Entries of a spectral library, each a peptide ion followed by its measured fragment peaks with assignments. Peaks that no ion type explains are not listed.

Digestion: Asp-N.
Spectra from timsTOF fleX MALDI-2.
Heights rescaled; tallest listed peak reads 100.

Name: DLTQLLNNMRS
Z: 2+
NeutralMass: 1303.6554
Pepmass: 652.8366
| Ion m/z | Int. | annotation |
| ---: | ---: | ---: |
| 312.161 | 16 | b3-H2O |
| 330.170 | 7 | b3 |
| 343.199 | 7 | int. LTQ |
| 393.194 | 9 | y3 |
| 458.229 | 7 | b4 |
| 507.241 | 7 | y4 |
| 604.251 | 10 | y5-NH3 |
| 621.278 | 70 | y5 |
| 734.364 | 100 | y6 |
| 847.441 | 81 | y7 |
| 958.465 | 12 | y8-NH3 |
| 975.493 | 17 | y8 |
| 1076.550 | 35 | y9 |
$$$$
Posterior probability: 99%